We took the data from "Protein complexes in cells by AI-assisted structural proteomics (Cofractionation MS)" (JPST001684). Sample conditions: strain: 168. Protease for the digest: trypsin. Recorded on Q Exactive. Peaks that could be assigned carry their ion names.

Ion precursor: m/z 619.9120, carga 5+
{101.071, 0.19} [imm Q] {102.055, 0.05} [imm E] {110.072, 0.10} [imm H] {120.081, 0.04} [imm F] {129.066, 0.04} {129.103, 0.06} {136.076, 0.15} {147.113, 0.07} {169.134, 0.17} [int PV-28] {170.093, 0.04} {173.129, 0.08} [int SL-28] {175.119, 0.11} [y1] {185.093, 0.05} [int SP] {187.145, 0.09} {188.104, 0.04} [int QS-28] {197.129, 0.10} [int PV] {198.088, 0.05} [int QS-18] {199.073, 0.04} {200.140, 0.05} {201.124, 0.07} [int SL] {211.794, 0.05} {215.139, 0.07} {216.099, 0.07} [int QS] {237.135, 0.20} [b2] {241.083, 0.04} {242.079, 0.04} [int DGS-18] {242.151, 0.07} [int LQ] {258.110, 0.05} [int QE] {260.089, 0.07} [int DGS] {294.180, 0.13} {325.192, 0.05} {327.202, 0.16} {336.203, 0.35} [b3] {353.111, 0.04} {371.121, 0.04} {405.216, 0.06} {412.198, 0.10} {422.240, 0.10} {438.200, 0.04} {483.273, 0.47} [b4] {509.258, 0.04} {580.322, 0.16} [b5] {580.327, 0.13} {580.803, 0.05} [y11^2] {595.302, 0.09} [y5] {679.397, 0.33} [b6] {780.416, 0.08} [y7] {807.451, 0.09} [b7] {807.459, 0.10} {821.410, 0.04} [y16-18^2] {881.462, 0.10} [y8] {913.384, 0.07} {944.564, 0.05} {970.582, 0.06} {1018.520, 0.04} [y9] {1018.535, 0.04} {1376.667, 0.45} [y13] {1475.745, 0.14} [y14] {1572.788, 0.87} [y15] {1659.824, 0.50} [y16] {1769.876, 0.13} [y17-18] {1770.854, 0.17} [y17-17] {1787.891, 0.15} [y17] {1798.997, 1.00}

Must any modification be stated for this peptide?
No modification to report.

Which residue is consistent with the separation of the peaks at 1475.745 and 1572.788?
The residue mass of proline (P) is 97.053, which matches the gap of 97.043.

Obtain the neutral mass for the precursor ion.
Result 3094.524 Da; calc: (m/z − 1.00728) × 5.

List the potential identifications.
VHVFPVQEDGSLQSPVSEAAHTGKGPHER 99%

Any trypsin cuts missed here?
The enzyme failed to cut after K24, giving a count of 1.

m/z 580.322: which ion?
At m/z 580.322 the ion is b5, which denotes the first 5 residues (VHVFP), charge 1+.